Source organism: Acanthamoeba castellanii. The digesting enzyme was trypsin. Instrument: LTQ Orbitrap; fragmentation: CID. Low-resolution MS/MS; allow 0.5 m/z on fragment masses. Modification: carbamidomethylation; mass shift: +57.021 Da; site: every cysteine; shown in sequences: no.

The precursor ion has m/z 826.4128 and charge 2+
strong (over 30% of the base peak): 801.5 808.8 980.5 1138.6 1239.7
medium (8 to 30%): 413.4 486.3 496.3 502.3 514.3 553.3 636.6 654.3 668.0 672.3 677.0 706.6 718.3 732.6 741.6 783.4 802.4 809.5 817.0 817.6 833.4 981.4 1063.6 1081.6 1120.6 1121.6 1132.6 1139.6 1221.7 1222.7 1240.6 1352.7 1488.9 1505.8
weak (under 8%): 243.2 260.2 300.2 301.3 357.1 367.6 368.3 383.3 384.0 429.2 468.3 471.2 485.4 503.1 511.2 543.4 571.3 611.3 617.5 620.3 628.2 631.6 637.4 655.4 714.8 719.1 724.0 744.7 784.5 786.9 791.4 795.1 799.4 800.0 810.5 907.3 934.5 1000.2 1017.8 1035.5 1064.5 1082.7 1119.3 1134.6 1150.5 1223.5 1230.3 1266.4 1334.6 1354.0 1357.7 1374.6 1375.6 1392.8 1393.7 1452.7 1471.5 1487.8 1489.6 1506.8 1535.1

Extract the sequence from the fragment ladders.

The precursor at m/z 826.4128, charge 2+, has a neutral mass of 1650.811 Da.

The y ladder begins at 19.018 (water plus a proton) and is read from the C-terminus:
y2 260.2: +241.2 = perhaps K/Q + L/I (order unknown)
y4 502.3: +242.1 = perhaps E + L/I, or K/Q + N (order unknown)
y5 617.5: +115.2 = D
y6 718.3: +100.8 = T
y7 833.4: +115.1 = D
y8 980.5: +147.1 = F
y9 1081.6: +101.1 = T
y10 1138.6: +57.0 = G
y11 1239.7: +101.1 = T
y12 1352.7: +113.0 = L/I
From the end of the y ladder to the whole peptide (MH+): 299.1 = perhaps L/I + W (order unknown)

b series, read from the N-terminus, starting from a proton (1.007):
b 300.2: +299.2 = perhaps L/I + W (order unknown)
b 413.4: +113.2 = L/I
b 514.3: +100.9 = T
b 571.3: +57.0 = G
b 672.3: +101.0 = T
b 934.5: +262.2 = perhaps D + F, or D + M(+15.99), or M + M, or V + Y (order unknown)
b 1035.5: +101.0 = T
b 1150.5: +115.0 = D
b 1392.8: +242.3 = perhaps E + L/I, or K/Q + N (order unknown)
b 1505.8: +113.0 = L/I
From the last b ion up to MH+ less water: 128.0 = K/Q

These steps get as far as <gap 299.2>LTGTFDTD<gap 242.3>L(K/Q), leaving the gaps open. L stands for leucine or isoleucine, which have the same mass.

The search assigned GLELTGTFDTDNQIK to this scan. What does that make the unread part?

299.2: GLE, 299.148 by calculation
242.3: NQ, 242.102 by calculation
Its calculated mass is 1650.810 Da, and the precursor gives 1650.811.

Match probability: 99%
Identified fragments: 243.2 (y2-NH3) | 260.2 (y2) | 300.2 (b3) | 413.4 (b4) | 485.4 (y4-NH3) | 486.3 (a5) | 496.3 (b5-H2O) | 502.3 (y4) | 503.1 (y4 isotope) | 514.3 (b5) | 543.4 (a6) | 553.3 (b6-H2O) | 571.3 (b6) | 617.5 (y5) | 654.3 (b7-H2O) | 655.4 (b7-H2O isotope) | 668.0 (y12-H2O++) | 672.3 (b7) | 677.0 (y12++) | 718.3 (y6) | 719.1 (y6 isotope) | 732.6 (y13-H2O++) | 741.6 (y13++) | 791.4 (a8) | 801.5 (b8-H2O) | 802.4 (b8-H2O isotope) | 817.6 (precursor-H2O++) | 833.4 (y7) | 934.5 (b9) | 980.5 (y8) | 981.4 (y8 isotope) | 1035.5 (b10) | 1063.6 (y9-H2O) | 1081.6 (y9) | 1082.7 (y9 isotope) | 1120.6 (y10-H2O) | 1121.6 (y10-H2O isotope) | 1132.6 (b11-H2O) | 1138.6 (y10) | 1139.6 (y10 isotope) | 1150.5 (b11) | 1221.7 (y11-H2O) | 1222.7 (y11-H2O isotope) | 1239.7 (y11) | 1240.6 (y11 isotope) | 1352.7 (y12) | 1392.8 (b13) | 1393.7 (b13 isotope) | 1487.8 (b14-H2O) | 1505.8 (b14) | 1506.8 (b14 isotope)